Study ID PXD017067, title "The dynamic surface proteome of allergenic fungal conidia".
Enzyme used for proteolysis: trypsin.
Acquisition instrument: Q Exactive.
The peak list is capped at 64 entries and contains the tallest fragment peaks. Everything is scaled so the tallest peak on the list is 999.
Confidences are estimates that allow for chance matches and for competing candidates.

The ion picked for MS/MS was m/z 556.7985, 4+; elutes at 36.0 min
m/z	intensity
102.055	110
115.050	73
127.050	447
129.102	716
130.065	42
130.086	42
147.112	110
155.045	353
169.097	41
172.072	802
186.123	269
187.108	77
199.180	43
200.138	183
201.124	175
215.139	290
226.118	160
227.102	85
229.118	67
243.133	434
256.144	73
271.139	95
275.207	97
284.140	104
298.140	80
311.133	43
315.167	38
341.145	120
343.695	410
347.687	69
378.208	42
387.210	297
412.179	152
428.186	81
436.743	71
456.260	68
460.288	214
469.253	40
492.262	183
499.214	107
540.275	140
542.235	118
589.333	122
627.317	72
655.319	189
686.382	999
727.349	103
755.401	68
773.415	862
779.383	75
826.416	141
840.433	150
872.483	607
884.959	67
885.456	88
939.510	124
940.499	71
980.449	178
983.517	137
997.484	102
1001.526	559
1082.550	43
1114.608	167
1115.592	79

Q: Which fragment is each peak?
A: 147.112: y1; 275.207: y2; 460.288: y4; 589.333: y5; 686.382: y6; 343.695: y6 2+; 773.415: y7; 387.210: y7 2+; 872.483: y8; 436.743: y8 2+; 1001.526: y9; 1114.608: y10; 884.959: y16 2+; 172.072: b2; 271.139: b3; 456.260: b5; 997.484: b10; 129.102: y1-H2O; 130.086: y1-NH3; 755.401: y7-H2O; 378.208: y7-H2O 2+; 983.517: y9-H2O; 492.262: y9-H2O 2+; 940.499: y17-NH3 2+; 155.045: b2-NH3; 311.133: b4-NH3; 779.383: b8-NH3; 980.449: b10-NH3; 169.097: VS-H2O internal; 186.123: GK internal; 187.108: VS internal; 200.138: AK internal; 201.124: EV-CO internal; 215.139: IE-CO internal; 227.102: PE internal; 229.118: EV internal; 243.133: IE internal; 256.144: PW-CO internal; 284.140: PW internal; 315.167: SNI internal; 341.145: PEN internal; 412.179: PENA internal; 469.253: GKPW internal; 540.275: PENAK internal; 542.235: PWGSN internal; 655.319: PWGSNI internal; 102.055: imm. E; 885.456: y16 2+ iso1

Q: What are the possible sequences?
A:
- GNVGKPWGSNIIEVSPENAKK - very strong, 99%

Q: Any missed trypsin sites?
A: Yes: after K20 (1 in all).

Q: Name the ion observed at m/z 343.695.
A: m/z 343.695 is y6 2+: the last 6 residues (PENAKK), charge 2+.

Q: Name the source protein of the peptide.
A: Allergen Asp f 4 (AFUA_2G03830, O60024, Aspergillus fumigatus), residues 136 to 156.

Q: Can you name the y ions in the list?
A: y1, y2, y4, y5, y6, y7, y8, y9, y10 and y16.